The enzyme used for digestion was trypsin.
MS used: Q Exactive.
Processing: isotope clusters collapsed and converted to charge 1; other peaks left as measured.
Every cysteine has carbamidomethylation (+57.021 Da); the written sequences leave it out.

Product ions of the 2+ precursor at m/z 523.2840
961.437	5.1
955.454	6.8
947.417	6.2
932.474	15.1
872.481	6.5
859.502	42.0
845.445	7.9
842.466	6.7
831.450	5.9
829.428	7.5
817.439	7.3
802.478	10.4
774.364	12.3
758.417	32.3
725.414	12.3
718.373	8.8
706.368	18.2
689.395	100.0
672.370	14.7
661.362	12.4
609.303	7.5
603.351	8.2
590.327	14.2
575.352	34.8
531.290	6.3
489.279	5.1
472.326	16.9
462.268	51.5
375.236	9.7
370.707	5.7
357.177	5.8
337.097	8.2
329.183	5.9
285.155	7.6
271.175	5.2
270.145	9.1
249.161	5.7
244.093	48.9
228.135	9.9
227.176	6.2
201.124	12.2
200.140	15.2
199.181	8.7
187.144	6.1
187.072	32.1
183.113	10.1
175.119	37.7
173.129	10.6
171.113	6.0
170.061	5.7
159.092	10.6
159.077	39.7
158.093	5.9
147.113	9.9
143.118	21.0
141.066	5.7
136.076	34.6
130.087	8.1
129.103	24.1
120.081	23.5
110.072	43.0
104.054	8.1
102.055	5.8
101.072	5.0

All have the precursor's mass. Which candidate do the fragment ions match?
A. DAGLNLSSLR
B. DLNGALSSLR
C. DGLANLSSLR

The answer is A, DAGLNLSSLR. Tally of matched b and y ions: 10 for A, 5 for B and 6 for C.

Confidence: 99%
Annotation: y1 175.119, y3 375.236, y4 462.268, y5 575.352, y6 689.395, y7 802.478, y8 859.502, b2 187.072, b3 244.093, b4 357.177, y1-NH3 158.093, y2-NH3 271.175, y6-NH3 672.370, a2 159.077, a4 329.183, int(GL-CO) 143.118, int(GL) 171.113, int(LS-CO) 173.129, int(LS-H2O) 183.113, int(LN-CO) 200.140, int(LS) 201.124, int(LN) 228.135, int(GLN) 285.155